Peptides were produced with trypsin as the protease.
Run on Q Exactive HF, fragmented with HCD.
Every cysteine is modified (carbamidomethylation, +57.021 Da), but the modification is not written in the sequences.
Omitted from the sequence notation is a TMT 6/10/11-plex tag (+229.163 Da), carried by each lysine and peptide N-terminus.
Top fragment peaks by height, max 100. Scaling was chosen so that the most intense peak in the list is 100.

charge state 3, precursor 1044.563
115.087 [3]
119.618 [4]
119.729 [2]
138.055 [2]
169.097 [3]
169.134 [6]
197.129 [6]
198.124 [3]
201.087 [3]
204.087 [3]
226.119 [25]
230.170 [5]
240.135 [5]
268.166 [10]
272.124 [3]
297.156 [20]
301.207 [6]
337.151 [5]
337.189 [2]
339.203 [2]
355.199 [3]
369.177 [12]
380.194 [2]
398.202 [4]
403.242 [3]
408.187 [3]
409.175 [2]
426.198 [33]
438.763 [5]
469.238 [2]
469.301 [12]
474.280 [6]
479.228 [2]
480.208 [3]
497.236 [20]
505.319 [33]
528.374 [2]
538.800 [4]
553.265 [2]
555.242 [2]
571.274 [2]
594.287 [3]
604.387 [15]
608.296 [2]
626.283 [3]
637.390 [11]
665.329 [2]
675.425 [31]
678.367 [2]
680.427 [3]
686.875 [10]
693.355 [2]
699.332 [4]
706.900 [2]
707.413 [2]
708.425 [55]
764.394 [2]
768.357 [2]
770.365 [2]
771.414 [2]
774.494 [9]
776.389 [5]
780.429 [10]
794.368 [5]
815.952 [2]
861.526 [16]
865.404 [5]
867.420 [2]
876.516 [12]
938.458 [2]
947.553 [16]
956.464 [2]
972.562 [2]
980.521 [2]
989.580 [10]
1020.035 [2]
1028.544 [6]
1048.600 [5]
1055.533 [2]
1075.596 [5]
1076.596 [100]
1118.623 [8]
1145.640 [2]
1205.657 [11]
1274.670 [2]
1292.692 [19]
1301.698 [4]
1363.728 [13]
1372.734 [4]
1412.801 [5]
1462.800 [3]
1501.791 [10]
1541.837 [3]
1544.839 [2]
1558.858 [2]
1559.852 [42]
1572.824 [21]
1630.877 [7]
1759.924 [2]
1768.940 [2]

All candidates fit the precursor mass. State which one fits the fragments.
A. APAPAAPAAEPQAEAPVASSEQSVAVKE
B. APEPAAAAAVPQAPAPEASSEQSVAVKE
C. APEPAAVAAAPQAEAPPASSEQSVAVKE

The answer is APAPAAPAAEPQAEAPVASSEQSVAVKE, option A.

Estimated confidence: 99%
Fragment annotation:
| m/z | ion |
|---|---|
| 169.097 | internal-PA |
| 169.134 | internal-PV-CO |
| 197.129 | internal-PV |
| 198.124 | internal-PQ-CO |
| 201.087 | internal-AE |
| 226.119 | internal-PQ |
| 230.170 | tag ion |
| 240.135 | internal-APA |
| 268.166 | internal-APV |
| 272.124 | internal-AAE |
| 297.156 | internal-PQA |
| 301.207 | b1 |
| 337.189 | internal-PAPA |
| 339.203 | internal-APVA |
| 355.199 | internal-PVAS |
| 369.177 | internal-PAAE |
| 426.198 | internal-AEPQ |
| 469.301 | b3 |
| 497.236 | internal-PQAEA |
| 505.319 | y2 |
| 528.374 | internal-AVK |
| 571.274 | internal-PVASSE |
| 594.287 | internal-PAAEPQ |
| 604.387 | y3 |
| 637.390 | b5 |
| 675.425 | y4 |
| 680.427 | a6 |
| 708.425 | b6 |
| 774.494 | y5 |
| 780.429 | y13 2+ |
| 815.952 | y14 2+ |
| 861.526 | y6 |
| 876.516 | b8 |
| 947.553 | b9 |
| 972.562 | y7-NH3 |
| 989.580 | y7 |
| 1020.035 | y18-NH3 2+ |
| 1028.544 | y18 2+ |
| 1048.600 | a10 |
| 1076.596 | b10 |
| 1118.623 | y8 |
| 1205.657 | y9 |
| 1274.670 | y10-H2O |
| 1292.692 | y10 |
| 1301.698 | b12 |
| 1363.728 | y11 |
| 1372.734 | b13 |
| 1462.800 | y12 |
| 1501.791 | b14 |
| 1541.837 | y13-H2O |
| 1544.839 | a15 |
| 1559.852 | y13 |
| 1572.824 | b15 |
| 1630.877 | y14 |
| 1759.924 | y15 |
| 1768.940 | b17 |